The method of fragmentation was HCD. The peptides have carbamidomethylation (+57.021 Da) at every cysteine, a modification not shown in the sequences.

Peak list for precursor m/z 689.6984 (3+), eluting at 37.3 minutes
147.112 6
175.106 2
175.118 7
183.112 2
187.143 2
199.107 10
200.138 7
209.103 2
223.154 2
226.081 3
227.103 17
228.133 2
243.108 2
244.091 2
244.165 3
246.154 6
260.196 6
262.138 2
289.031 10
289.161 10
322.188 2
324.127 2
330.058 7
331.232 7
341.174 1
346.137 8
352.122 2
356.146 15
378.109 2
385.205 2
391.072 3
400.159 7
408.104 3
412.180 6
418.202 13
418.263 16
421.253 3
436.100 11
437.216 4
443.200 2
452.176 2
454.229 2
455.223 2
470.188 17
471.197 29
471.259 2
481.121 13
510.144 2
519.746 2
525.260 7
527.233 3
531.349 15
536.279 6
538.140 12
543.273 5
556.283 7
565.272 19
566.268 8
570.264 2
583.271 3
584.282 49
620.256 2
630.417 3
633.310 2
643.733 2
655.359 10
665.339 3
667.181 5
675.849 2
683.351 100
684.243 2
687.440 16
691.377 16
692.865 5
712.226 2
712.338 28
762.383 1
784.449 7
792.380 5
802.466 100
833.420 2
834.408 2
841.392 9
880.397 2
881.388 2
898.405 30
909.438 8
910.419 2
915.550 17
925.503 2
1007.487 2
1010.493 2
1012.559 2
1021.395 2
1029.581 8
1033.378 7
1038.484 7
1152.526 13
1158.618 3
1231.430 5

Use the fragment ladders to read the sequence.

Neutral mass 2066.073 Da (precursor m/z 689.6984, 3+).

y series, read from the C-terminus, starting from water plus a proton (19.018):
y1 147.112: +128.094 = K
y2 260.196: +113.084 = L/I
y3 331.232: +71.036 = A
y4 418.263: +87.031 = S
y5 531.349: +113.086 = L/I
y6 630.417: +99.068 = V
y7 687.440: +57.023 = G
y8 802.466: +115.026 = a mass that would fit D
y9 915.550: +113.084 = L/I
y10 1029.581: +114.031 = N
y11 1158.618: +129.037 = E
The last y ion falls 908.46 short of MH+, which corresponds to a gap of unknown composition

b ions in order from the N-terminus, measured from a proton (1.007):
b(n) 400.159: +399.152 = a gap of unknown composition
b(n) 471.197: +71.038 = A
b(n) 584.282: +113.085 = L/I
b(n) 683.351: +99.069 = V
b(n) 909.438: +226.087 = a mass that would fit E + P
b(n) 1038.484: +129.046 = E
b(n) 1152.526: +114.042 = N

From these steps alone: {399.152}ALV{226.087}ENL{115.026}GVLSALK. Mass does not tell L from I, so L stands for either.

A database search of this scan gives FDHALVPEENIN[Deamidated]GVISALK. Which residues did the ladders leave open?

399.152 Da is FDH, whose residues add up to 399.154.
226.087 Da is PE, whose residues add up to 226.095.
115.026 Da is N[Deamidated], whose residues add up to 115.027.
The whole peptide comes to 2066.068 Da, against 2066.073 measured.

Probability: 99%
Explained peaks: 147.112 is y1+ | 260.196 is y2+ | 331.232 is y3+ | 418.263 is y4+ | 531.349 is y5+ | 630.417 is y6+ | 687.440 is y7+ | 802.466 is y8+ | 915.550 is y9+ | 1029.581 is y10+ | 1158.618 is y11+ | 692.865 is y13++ | 400.159 is b3+ | 471.197 is b4+ | 584.282 is b5+ | 683.351 is b6+ | 909.438 is b8+ | 455.223 is b8++ | 1038.484 is b9+ | 519.746 is b9++ | 1152.526 is b10+ | 633.310 is b11++ | 784.449 is y8-H2O+ | 1012.559 is y10-NH3+ | 566.268 is b5-H2O+ | 665.339 is b6-H2O+ | 762.383 is b7-H2O+ | 443.200 is a4+ | 556.283 is a5+ | 1010.493 is a9+ | 199.107 is int. PE-CO | 200.138 is int. NI-CO | 209.103 is int. HA | 226.081 is int. EN-H2O | 227.103 is int. PE | 228.133 is int. NI | 244.091 is int. EN | 322.188 is int. HAL | 324.127 is int. DHA | 356.146 is int. PEE | 385.205 is int. IN[Deamidated]GV | 421.253 is int. HALV | 470.188 is int. PEEN | 583.271 is int. PEENI